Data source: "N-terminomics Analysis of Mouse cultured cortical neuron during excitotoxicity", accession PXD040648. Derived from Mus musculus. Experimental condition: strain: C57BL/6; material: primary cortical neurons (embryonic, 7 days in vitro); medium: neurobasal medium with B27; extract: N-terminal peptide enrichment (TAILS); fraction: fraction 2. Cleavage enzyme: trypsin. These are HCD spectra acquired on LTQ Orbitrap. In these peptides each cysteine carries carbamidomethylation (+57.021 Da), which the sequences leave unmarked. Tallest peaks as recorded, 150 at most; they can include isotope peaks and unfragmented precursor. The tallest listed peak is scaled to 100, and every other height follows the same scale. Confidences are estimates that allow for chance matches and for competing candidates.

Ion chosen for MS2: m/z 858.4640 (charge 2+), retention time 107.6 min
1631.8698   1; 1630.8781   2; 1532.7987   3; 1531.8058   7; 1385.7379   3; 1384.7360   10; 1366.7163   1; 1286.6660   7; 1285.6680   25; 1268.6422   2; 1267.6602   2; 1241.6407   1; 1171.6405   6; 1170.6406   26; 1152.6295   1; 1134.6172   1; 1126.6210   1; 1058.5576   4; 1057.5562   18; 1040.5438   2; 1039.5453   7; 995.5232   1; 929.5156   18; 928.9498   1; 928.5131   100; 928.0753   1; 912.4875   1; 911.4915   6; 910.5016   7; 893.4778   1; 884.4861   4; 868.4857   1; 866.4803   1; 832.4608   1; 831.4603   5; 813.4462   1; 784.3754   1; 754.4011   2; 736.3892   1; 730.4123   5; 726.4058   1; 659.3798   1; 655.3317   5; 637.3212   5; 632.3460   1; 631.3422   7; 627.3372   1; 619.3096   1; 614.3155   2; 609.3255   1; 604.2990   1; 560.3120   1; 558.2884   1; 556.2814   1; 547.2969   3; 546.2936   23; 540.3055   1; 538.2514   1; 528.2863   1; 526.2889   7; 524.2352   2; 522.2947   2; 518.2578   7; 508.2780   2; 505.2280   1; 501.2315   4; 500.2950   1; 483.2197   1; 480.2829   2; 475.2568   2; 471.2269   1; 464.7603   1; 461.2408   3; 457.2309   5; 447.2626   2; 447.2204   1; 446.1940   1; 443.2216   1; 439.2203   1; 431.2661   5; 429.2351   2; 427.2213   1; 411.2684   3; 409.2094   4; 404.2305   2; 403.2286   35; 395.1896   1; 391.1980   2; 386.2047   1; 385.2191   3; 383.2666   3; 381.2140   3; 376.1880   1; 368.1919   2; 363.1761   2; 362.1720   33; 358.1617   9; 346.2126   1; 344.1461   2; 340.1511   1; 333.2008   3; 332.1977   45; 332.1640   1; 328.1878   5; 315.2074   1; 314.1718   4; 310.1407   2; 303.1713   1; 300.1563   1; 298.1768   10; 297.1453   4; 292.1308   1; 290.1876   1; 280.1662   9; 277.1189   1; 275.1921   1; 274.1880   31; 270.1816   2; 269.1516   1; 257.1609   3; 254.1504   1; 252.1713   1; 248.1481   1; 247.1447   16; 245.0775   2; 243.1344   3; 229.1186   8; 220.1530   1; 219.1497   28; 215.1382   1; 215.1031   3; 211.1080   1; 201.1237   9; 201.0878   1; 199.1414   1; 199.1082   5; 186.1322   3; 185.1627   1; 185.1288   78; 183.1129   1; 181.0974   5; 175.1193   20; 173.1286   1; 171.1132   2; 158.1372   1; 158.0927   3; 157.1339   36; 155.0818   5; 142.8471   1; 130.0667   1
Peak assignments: none made
Peptide: no confident match
Neutral mass: 1714.913 Da